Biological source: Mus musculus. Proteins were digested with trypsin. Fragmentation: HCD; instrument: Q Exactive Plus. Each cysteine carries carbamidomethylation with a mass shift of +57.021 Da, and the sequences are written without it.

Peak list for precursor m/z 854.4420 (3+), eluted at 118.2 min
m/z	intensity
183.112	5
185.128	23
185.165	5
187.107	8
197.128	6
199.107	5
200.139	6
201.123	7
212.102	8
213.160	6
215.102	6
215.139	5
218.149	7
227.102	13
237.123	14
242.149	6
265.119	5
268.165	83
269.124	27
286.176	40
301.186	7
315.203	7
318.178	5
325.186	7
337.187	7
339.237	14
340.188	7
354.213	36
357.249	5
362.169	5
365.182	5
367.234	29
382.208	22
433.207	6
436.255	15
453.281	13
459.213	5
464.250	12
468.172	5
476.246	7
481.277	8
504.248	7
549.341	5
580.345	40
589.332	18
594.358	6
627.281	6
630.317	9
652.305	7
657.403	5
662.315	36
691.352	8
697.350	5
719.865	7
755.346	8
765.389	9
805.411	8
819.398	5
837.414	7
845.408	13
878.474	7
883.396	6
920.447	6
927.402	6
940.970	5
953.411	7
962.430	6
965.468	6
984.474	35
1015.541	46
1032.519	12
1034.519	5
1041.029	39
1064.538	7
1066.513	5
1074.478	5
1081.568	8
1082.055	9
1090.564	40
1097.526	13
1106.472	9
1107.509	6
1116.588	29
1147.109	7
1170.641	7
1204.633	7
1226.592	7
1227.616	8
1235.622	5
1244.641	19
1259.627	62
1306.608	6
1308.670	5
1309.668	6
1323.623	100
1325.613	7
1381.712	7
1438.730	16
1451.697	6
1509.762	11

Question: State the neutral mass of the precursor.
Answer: That works out to 2560.304 Da: (m/z − 1.00728) × 3.

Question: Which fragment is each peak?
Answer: 1015.541 is y9 | 1090.564 is y20++ | 1041.029 is y19++ | 354.213 is a4 | 1116.588 is y10 | 269.124 is b3 | 382.208 is b4 | 1244.641 is y11 | 589.332 is y5 | 1438.730 is y13 | 453.281 is a5 | 1032.519 is y19-NH3++ | 464.250 is b5-NH3 | 1509.762 is y14 | 765.389 is b15-NH3++ | 1082.055 is y20-NH3++ | 1227.616 is y11-NH3 | 805.411 is y7 | 481.277 is b5 | 1081.568 is y20-H2O++ | 691.352 is y12++ | 476.246 is y4 | 325.186 is int(PNI) | 1147.109 is y21++ | 1381.712 is y12 | 719.865 is y13++ | 594.358 is b6 | 242.149 is int(LAG) | 940.970 is y17++ | 365.182 is b4-NH3

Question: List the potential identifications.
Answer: GPNIVLSEELAGHQTPITDIATER
Estimated confidence: 0.99
Another precursor seems to contribute: ALTVPELTQQM(+15.99)FDAK [z=2] - 185.128 is b2 | 218.149 is y2 | 286.176 is b3 | 627.281 is y5 | 883.396 is y7 | 1097.526 is y9 | 1323.623 is y11